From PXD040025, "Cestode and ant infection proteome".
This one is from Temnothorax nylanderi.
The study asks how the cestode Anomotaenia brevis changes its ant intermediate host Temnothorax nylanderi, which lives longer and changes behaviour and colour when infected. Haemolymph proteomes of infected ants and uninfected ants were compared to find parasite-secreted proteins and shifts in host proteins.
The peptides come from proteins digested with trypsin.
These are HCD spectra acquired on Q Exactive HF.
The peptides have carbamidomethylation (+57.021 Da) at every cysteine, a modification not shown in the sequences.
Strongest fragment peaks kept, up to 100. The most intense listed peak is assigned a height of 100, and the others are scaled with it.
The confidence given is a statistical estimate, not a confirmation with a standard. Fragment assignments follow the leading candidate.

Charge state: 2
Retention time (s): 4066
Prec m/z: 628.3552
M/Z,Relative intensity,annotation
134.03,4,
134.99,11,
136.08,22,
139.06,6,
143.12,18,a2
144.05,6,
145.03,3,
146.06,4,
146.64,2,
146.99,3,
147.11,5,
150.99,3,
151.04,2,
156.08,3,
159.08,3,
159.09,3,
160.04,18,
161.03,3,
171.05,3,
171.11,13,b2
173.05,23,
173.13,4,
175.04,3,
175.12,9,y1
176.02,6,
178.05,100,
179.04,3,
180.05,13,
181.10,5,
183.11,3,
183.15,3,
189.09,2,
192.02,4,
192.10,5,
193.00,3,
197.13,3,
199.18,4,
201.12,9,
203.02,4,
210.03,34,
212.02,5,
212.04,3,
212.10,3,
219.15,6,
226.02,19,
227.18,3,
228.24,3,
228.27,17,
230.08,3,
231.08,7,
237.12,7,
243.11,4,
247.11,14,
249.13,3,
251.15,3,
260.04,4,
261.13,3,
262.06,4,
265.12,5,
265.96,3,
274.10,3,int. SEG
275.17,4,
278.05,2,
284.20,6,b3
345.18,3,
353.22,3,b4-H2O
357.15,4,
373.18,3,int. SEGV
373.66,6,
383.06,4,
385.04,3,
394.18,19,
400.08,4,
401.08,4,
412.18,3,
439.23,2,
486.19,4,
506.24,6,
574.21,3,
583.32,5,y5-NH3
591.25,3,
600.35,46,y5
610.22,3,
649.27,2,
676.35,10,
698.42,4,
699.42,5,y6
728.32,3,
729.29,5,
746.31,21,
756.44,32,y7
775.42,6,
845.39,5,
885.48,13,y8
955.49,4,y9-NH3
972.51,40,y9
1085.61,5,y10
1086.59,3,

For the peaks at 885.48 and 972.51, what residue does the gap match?
Difference 87.03, in line with serine (S) (residue mass 87.03).

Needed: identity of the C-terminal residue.
Arginine, symbol R.

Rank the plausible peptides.
1) GIISEGVPNTIR (confident)

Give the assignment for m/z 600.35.
m/z 600.35 is identified as y5, representing the last 5 residues (PNTIR), charge 1+.